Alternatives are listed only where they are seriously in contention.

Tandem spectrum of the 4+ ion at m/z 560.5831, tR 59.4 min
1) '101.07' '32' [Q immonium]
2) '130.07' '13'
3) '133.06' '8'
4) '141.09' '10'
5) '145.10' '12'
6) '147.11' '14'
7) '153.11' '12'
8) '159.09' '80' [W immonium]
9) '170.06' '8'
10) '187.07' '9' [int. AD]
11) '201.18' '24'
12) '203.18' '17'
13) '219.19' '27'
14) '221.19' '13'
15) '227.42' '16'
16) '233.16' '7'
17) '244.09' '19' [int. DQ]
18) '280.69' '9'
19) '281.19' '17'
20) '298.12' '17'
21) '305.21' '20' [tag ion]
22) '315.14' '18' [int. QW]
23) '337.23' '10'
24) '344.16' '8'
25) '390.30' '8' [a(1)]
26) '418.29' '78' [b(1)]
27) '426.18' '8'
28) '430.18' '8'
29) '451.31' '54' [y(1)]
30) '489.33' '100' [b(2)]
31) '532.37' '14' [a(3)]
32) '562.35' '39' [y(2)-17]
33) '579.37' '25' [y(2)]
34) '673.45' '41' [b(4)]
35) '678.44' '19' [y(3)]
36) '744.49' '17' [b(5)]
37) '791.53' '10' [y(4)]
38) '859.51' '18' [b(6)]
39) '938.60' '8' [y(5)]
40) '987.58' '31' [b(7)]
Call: [iTRAQ8plex]-LAALADQWQFLVQK[iTRAQ8plex] (confidence 99%)
PTMs: an iTRAQ 8-plex tag on the N-terminus and an iTRAQ 8-plex tag on K14; Molecular formula: C91[13C]14H167N25[15N]2O26; Calculated mass: 2238.2986 Da; Error: +2.1 ppm; Bonds covered: 11 of 13; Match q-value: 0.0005

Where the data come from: Sample: Capra hircus. Sample conditions: strain: Anhui white goat; material: ovary; itraq mix: prepubertal and pubertal ovaries. Digestion was done with trypsin. The data come from Q Exactive HF.